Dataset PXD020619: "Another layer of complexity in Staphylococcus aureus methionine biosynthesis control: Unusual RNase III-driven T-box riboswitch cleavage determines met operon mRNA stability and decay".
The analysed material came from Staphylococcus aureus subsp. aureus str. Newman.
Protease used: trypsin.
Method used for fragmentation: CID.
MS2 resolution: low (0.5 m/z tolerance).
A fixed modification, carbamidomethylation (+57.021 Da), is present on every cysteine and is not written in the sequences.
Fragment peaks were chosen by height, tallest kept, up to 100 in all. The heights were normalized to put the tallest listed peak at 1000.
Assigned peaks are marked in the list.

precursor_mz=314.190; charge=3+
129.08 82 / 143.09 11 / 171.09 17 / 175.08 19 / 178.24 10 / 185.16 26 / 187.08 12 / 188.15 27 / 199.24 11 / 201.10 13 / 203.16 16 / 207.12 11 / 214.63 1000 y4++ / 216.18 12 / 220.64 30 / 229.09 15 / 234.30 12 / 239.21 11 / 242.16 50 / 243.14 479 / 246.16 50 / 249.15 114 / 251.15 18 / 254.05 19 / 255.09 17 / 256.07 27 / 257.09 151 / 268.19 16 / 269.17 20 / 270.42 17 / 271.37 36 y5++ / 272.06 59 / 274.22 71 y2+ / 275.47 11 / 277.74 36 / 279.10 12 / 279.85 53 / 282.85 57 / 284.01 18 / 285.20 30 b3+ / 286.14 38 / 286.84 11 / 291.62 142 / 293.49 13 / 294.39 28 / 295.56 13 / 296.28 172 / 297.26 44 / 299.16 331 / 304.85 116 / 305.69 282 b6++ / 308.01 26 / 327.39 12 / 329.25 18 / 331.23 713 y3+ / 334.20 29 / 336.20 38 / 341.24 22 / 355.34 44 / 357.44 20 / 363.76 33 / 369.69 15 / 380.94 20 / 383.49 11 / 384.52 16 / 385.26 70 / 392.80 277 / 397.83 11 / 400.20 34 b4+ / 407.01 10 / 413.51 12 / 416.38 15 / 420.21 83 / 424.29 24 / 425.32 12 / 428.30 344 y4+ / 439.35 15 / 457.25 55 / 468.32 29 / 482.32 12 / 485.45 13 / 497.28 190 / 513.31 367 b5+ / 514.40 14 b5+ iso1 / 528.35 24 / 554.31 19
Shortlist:
#1 KGVN(+0.98)LPGVR	90%
Mods: deamidation on N4
Monoisotopic mass: 939.5502 Da
Matched intensity: 44%
Bonds covered: 5 of 8
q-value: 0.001
Protein: Pyruvate kinase (pyk, Q99TG5)
Location: 156-164
Measured neutral mass: 939.548 Da
Residues the ladder does not order: K1-V3, V8-R9